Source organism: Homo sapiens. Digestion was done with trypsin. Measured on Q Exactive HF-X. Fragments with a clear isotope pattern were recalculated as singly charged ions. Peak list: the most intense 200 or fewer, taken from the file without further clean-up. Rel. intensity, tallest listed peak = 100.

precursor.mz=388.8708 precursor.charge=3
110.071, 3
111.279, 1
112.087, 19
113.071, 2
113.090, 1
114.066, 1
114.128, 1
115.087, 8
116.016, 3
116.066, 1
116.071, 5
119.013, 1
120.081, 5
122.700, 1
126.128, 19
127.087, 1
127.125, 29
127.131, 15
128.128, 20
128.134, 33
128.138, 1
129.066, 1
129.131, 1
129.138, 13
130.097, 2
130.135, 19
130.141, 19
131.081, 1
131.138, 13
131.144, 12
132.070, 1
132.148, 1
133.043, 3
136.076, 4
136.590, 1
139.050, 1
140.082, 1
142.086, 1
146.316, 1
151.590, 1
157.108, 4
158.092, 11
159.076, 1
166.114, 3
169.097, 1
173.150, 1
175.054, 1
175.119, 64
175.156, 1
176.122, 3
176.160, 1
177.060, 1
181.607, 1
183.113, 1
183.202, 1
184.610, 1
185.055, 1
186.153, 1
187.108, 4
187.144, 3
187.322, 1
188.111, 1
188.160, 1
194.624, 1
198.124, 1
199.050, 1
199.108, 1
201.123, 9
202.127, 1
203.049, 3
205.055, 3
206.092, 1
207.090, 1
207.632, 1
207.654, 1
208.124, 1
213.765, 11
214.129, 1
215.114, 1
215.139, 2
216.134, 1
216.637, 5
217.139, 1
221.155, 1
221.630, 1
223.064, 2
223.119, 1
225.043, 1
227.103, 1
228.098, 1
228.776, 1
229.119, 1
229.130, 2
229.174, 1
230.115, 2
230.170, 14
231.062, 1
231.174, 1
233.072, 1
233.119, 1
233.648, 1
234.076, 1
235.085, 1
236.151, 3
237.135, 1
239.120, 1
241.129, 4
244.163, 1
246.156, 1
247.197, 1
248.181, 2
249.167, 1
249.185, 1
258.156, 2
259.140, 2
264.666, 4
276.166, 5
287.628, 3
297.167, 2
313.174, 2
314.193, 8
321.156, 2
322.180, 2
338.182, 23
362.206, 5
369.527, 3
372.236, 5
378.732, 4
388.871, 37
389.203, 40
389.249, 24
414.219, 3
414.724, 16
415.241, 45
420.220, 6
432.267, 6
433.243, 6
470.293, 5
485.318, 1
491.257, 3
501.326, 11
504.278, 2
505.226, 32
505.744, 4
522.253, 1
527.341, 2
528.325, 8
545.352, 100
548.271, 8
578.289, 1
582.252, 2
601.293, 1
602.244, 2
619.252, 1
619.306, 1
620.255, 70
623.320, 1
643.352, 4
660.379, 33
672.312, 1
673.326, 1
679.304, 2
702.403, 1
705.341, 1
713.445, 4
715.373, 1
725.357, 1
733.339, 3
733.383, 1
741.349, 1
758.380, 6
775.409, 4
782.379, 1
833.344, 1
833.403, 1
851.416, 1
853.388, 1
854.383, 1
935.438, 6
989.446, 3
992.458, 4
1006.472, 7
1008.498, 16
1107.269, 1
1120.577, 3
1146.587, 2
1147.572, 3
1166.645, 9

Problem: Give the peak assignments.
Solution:
112.087 immonium R-NH3
113.090 immonium R-NH3 isotope
126.128 reporter ion
127.125 reporter ion
127.131 reporter ion
128.128 reporter ion
128.134 reporter ion
128.138 reporter ion
129.131 reporter ion
129.138 reporter ion
130.135 reporter ion
130.141 reporter ion
131.138 reporter ion
131.144 reporter ion
132.148 reporter ion isotope
133.043 immonium C(cam)
157.108 y1-H2O
158.092 y1-NH3
166.114 y2++
175.119 y1
176.122 y1 isotope
187.144 internal LT-CO
201.123 internal DL-CO
202.127 internal DL-CO isotope
207.632 y3-H2O++
208.124 y3-NH3++
215.139 internal LT
216.637 y3++
217.139 y3++ isotope
229.119 internal DL
230.170 tag ion
231.062 internal DD
231.174 tag ion isotope
258.156 internal TR
259.140 y6+++
264.666 y4-NH3++
314.193 y2-NH3
322.180 y5-NH3++
362.206 a1
388.871 prec+++
389.203 prec+++ isotope
415.241 y3-NH3
432.267 y3
505.226 b2
527.341 y4-H2O
528.325 y4-NH3
545.352 y4
602.244 b3-H2O
620.255 b3
643.352 y5-NH3
660.379 y5
705.341 a4
733.339 b4
758.380 y6-NH3
775.409 y6

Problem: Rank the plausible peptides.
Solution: (+229.16)-C(+57.02)DDLTRR (confidence 99%)